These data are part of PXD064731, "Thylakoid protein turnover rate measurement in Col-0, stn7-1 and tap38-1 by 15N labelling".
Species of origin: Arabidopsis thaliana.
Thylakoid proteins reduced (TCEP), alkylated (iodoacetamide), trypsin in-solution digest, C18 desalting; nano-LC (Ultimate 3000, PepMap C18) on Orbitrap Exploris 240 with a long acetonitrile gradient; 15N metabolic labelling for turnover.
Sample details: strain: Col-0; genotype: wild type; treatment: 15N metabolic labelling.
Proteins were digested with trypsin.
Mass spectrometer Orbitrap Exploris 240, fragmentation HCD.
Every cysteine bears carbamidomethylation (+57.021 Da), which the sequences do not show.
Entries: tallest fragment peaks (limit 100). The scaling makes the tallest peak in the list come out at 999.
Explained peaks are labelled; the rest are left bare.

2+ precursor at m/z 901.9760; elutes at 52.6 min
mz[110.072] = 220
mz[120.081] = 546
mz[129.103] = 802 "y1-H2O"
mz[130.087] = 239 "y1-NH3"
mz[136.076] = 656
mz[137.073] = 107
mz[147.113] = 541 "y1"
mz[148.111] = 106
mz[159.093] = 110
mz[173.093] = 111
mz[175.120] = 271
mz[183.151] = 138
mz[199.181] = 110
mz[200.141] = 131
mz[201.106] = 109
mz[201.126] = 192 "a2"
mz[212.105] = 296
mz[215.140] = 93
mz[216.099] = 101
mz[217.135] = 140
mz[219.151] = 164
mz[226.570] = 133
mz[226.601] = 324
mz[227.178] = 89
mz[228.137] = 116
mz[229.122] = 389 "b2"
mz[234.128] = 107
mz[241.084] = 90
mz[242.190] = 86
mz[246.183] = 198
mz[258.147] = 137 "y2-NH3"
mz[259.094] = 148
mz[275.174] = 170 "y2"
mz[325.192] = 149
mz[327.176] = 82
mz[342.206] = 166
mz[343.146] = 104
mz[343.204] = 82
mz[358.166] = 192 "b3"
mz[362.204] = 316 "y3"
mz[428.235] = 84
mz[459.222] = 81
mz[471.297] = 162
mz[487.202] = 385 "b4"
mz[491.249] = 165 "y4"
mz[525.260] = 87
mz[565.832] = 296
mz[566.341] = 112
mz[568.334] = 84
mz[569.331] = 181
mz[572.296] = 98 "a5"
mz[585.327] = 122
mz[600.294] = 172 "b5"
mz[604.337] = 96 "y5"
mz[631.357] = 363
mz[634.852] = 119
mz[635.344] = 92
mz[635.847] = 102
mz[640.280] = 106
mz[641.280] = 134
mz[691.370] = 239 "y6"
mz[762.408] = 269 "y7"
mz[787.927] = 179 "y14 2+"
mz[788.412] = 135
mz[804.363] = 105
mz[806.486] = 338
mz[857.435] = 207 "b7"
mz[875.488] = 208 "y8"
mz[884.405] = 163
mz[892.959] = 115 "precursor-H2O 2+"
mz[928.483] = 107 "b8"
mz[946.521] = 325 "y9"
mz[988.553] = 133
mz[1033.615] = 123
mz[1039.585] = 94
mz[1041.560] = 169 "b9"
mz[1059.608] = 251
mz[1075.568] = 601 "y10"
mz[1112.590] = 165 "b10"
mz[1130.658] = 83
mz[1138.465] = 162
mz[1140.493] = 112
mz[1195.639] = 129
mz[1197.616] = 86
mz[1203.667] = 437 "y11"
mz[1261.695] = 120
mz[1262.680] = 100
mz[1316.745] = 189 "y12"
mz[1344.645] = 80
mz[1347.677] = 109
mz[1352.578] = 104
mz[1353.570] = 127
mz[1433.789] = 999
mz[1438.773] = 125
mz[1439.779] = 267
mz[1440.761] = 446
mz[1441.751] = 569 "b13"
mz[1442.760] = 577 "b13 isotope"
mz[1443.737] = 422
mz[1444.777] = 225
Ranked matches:
- VEEELKEALASLESQK - 99%
Mods: none | Chemical formula: C77H131N19O30 | Monoisotopic mass: 1801.9309 Da | Precursor error: +3.6 ppm | Explained intensity: 40% | Neutral mass: 1801.937 Da | Residues the ladder does not order: V1-E2